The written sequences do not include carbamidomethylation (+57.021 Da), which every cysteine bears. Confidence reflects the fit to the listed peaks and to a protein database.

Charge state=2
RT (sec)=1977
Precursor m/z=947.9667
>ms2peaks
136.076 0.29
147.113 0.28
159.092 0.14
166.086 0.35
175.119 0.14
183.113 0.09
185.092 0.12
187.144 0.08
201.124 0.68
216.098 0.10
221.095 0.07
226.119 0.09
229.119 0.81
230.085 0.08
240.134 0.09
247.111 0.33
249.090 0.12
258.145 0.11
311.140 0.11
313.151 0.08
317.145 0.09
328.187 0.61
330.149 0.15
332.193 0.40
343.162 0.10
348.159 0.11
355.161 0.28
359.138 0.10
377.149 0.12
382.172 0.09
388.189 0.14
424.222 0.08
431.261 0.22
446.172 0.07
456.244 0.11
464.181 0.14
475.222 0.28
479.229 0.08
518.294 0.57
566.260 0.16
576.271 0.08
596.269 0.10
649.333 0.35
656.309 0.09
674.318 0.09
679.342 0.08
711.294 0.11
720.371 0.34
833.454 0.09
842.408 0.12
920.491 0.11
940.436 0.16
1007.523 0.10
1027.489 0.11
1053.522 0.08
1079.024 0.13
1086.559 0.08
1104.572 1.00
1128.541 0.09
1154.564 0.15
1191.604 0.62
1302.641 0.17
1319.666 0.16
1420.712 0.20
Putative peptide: DIVM(ox)TQSPSSLAMSVGQK, 0.99
Mods: oxidation on M4; Elemental formula: C78H135N21O29S2; Monoisotopic mass: 1893.9176 Da; Precursor mass error: +0.7 ppm; Share of listed intensity explained: 70%; Bonds covered: 15 of 17; Measured neutral mass: 1893.919 Da; Order not fixed by the main ion series: D1-I2, G16-Q17
Matched peaks:
ion	m/z
y1	147.113
internal SP	185.092
a2	201.124
internal QS	216.098
internal M(ox)T-CO	221.095
b2	229.119
internal VM(ox)	247.111
internal M(ox)T	249.090
y2-NH3	258.145
internal QSP	313.151
internal TQS	317.145
b3	328.187
internal VM(ox)T-H2O	330.149
y3	332.193
internal VM(ox)T	348.159
internal M(ox)TQ-H2O	359.138
internal M(ox)TQ	377.149
y4	431.261
internal PSSLA	456.244
internal M(ox)TQS	464.181
b4	475.222
y5	518.294
b5	576.271
y6	649.333
y7	720.371
y8	833.454
y9	920.491
y10	1007.523
y11-H2O	1086.559
y11	1104.572
y12	1191.604
y13-NH3	1302.641
y13	1319.666
y14	1420.712

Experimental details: Proteolytic enzyme: trypsin. Instrument of acquisition: Q Exactive.